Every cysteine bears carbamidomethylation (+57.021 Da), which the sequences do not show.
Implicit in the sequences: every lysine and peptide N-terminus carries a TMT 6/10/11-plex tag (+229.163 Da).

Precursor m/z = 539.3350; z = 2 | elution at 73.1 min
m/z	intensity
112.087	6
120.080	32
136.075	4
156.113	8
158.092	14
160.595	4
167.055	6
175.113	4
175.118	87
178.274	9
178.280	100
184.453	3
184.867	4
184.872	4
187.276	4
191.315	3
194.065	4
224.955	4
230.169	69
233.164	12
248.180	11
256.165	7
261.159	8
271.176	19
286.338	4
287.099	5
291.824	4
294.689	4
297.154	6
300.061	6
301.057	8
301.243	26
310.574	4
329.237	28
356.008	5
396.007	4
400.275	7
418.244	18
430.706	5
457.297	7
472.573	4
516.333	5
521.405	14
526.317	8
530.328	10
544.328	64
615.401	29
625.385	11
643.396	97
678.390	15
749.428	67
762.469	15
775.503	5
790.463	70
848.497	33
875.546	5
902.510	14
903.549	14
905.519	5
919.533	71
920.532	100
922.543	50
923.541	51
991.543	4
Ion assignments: 643.396 = b5+; 175.118 = y1+; 790.463 = b6+; 230.169 = cleaved tag; 749.428 = y7+; 544.328 = b4+; 120.080 = F immonium; 615.401 = a5+; 329.237 = b1+; 301.243 = a1+; 271.176 = y2-NH3+; 418.244 = y3-NH3+; 678.390 = y6+; 762.469 = a6+; 903.549 = b7+; 158.092 = y1-NH3+; 233.164 = internal FL-CO; 625.385 = b5-H2O+; 530.328 = parent-H2O++; 261.159 = internal FL; 526.317 = b4-H2O+; 457.297 = b3+; 400.275 = b2+; 112.087 = R-NH3 immonium; 516.333 = a4+
What it could be:
- VAGSVFLR, high
Monoisotopic mass: 1076.6545 Da | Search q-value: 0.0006 | Precursor neutral mass: 1076.655 Da | Specificity: one end was not made by the enzyme | Order not shown by the fragments: none

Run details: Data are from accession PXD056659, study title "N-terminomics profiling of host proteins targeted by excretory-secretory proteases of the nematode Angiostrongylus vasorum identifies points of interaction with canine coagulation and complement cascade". The study's record names Canis lupus familiaris and Angiostrongylus vasorum. Conditions of this sample: material: serum; health: healthy; tmt channels: Angiostrongylus vasorum ESP-treated and PBS control, 5 dogs each; extract: post-polymer N-terminal peptides (TAILS). The protease here was trypsin. The instrument in this experiment was Orbitrap Fusion Lumos; ions were fragmented by HCD.